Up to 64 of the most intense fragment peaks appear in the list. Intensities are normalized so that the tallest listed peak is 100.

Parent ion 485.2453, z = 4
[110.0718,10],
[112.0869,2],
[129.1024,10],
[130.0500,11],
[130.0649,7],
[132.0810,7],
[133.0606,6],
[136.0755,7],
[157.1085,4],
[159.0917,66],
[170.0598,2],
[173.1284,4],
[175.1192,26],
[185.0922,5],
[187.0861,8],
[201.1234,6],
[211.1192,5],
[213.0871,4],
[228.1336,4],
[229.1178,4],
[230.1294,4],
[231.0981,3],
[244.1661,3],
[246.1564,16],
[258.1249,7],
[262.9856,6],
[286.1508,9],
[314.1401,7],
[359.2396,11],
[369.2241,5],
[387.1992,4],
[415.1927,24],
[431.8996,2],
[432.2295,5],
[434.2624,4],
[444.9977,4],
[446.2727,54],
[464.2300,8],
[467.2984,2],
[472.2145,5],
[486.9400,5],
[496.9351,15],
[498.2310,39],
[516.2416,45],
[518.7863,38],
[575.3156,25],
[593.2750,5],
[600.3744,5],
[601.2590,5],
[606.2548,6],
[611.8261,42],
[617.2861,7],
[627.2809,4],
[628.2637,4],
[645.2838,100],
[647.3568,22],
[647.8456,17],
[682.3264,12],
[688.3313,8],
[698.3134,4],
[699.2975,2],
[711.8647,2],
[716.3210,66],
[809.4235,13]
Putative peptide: REETEAWARPHESLAR (99%)
PTMs: none
Theoretical neutral mass: 1936.9504 Da
Precursor mass error: +0.9 ppm
Cleavages seen: 12 of 15
Source protein: Polyamine deacetylase HDAC10 (HDAC10, Q969S8)
Residues the ladder does not order: R1-E2, A8-R9, P10-H11
Peak labels:
[110.0718,10] imm(H),
[112.0869,2] imm(R-NH3),
[129.1024,10] n/a,
[130.0500,11] n/a,
[130.0649,7] n/a,
[132.0810,7] n/a,
[133.0606,6] n/a,
[136.0755,7] n/a,
[157.1085,4] y1-H2O,
[159.0917,66] imm(W),
[170.0598,2] n/a,
[173.1284,4] internal-SL-CO,
[175.1192,26] y1,
[185.0922,5] n/a,
[187.0861,8] n/a,
[201.1234,6] internal-SL,
[211.1192,5] n/a,
[213.0871,4] internal-ET-H2O,
[228.1336,4] n/a,
[229.1178,4] n/a,
[230.1294,4] internal-AW-CO,
[231.0981,3] internal-ET,
[244.1661,3] n/a,
[246.1564,16] y2,
[258.1249,7] internal-AW,
[262.9856,6] n/a,
[286.1508,9] b2,
[314.1401,7] b5-H2O++,
[359.2396,11] y3,
[369.2241,5] n/a,
[387.1992,4] a3,
[415.1927,24] b3,
[431.8996,2] y11+++,
[432.2295,5] n/a,
[434.2624,4] n/a,
[444.9977,4] n/a,
[446.2727,54] y4,
[464.2300,8] n/a,
[467.2984,2] n/a,
[472.2145,5] n/a,
[486.9400,5] n/a,
[496.9351,15] n/a,
[498.2310,39] b12+++,
[516.2416,45] b4,
[518.7863,38] y9++,
[575.3156,25] y5,
[593.2750,5] n/a,
[600.3744,5] n/a,
[601.2590,5] n/a,
[606.2548,6] n/a,
[611.8261,42] y10++,
[617.2861,7] a5,
[627.2809,4] n/a,
[628.2637,4] b5-NH3,
[645.2838,100] b5,
[647.3568,22] n/a,
[647.8456,17] n/a,
[682.3264,12] b11++,
[688.3313,8] a6,
[698.3134,4] b6-H2O,
[699.2975,2] b6-NH3,
[711.8647,2] y12++,
[716.3210,66] b6,
[809.4235,13] y7

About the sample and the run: Sample from Homo sapiens. Fragmentation type: HCD.